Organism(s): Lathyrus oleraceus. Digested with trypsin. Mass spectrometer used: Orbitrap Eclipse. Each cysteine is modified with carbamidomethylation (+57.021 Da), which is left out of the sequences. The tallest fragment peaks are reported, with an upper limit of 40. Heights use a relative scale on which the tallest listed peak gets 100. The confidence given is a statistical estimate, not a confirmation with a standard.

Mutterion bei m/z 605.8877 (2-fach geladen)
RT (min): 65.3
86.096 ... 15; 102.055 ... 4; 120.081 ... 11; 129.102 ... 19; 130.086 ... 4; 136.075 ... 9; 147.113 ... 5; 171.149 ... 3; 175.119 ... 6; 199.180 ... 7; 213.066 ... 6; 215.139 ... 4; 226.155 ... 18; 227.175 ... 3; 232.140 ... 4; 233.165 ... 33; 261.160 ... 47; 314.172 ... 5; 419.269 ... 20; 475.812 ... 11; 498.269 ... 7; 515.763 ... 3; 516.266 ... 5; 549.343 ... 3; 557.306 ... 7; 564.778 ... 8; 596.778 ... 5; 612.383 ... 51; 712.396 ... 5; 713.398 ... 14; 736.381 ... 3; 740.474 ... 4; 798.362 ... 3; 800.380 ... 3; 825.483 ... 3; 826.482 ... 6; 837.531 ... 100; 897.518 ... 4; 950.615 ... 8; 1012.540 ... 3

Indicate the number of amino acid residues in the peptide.
11 residues.

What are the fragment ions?
86.10 = imm(L/I) | 120.08 = imm(F) | 175.12 = y1 | 199.18 = int. II-CO | 226.16 = int. PK | 227.18 = int. II | 232.14 = y2 | 233.17 = a2 | 261.16 = b2 | 419.27 = y8++ | 475.81 = y9++ | 549.34 = y10++ | 612.38 = y6 | 740.47 = y7 | 837.53 = y8 | 950.62 = y9

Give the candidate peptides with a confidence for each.
IFIPKPGIIGR, 99%
Probably mixed in: VVDALGVPIDGR (2+), giving 314.17 = b3 | 557.31 = y5 | 713.40 = y7 | 826.48 = y8 | 897.52 = y9 | 1012.54 = y10